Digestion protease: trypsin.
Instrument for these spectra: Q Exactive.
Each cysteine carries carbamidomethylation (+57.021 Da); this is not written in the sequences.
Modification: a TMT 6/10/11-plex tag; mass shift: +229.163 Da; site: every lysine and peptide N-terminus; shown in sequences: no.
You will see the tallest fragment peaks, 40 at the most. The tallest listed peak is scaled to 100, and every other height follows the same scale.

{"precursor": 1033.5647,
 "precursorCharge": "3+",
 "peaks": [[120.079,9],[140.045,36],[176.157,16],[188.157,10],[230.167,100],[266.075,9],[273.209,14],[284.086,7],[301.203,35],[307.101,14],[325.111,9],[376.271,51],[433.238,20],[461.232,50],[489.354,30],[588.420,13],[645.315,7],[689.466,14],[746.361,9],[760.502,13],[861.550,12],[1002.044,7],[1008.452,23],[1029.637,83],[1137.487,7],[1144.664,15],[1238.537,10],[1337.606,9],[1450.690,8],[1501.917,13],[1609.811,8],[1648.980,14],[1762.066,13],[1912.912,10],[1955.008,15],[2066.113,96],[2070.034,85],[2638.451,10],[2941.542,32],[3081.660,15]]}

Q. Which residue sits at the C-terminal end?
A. Lysine, i.e. K.

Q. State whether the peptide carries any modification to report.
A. None.

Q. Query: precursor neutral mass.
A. Neutral mass = 3 × (m/z − 1.00728) = 3097.672 Da.

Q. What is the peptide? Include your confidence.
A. ACPSTFDETVLFKDPATATVLK, probability 0.99

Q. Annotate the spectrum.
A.
230.167  intact tag
2070.034  b14
1029.637  y8
376.271  y1
461.232  b2
301.203  b1
489.354  y2
1008.452  b7
433.238  a2
1955.008  b13
1144.664  y9
273.209  a1
1648.980  y11
689.466  y4
760.502  y5
588.420  y3
1501.917  y10
1762.066  y12
861.550  y6
2638.451  y20
1238.537  b9
746.361  b5
1337.606  b10
120.079  immonium F
1450.690  b11
1137.487  b8
645.315  b4